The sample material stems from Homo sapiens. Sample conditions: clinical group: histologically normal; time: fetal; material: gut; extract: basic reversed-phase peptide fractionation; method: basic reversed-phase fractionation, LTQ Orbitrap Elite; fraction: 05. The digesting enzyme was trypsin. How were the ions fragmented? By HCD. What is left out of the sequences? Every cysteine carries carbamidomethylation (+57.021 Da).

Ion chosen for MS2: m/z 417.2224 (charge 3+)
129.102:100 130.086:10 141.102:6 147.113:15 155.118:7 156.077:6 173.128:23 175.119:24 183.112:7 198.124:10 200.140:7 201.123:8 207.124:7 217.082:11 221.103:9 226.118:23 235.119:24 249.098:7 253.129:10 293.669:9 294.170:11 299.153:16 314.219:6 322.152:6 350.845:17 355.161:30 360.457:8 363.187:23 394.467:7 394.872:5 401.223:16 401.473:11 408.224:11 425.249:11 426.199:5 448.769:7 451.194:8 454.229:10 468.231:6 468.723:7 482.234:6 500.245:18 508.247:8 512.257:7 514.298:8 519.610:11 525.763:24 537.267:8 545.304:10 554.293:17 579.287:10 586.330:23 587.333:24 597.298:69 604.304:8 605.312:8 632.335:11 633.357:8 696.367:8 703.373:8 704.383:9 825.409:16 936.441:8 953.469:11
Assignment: KAPQEVPHSEK, 99%
Formula: C54H88N16O18
Residues whose order the peaks leave open: K1-A2, S9-E10
Explained peaks: 129.10 = y1-H2O, 130.09 = y1-NH3, 147.11 = y1, 183.11 = b2-NH3, 200.14 = b2, 299.15 = y5++, 322.15 = internal-PHS, 350.85 = y9+++, 355.16 = internal-PQE, 363.19 = y3, 408.22 = b4-NH3, 425.25 = b4, 426.20 = internal-APQE, 451.19 = internal-PHSE, 454.23 = internal-PQEV, 468.23 = y8-H2O++, 468.72 = y8-NH3++, 482.23 = y4-H2O, 500.25 = y4, 525.76 = y9++, 537.27 = b5-NH3, 554.29 = b5, 579.29 = y5-H2O, 597.30 = y5, 696.37 = y6, 825.41 = y7, 936.44 = y8-NH3, 953.47 = y8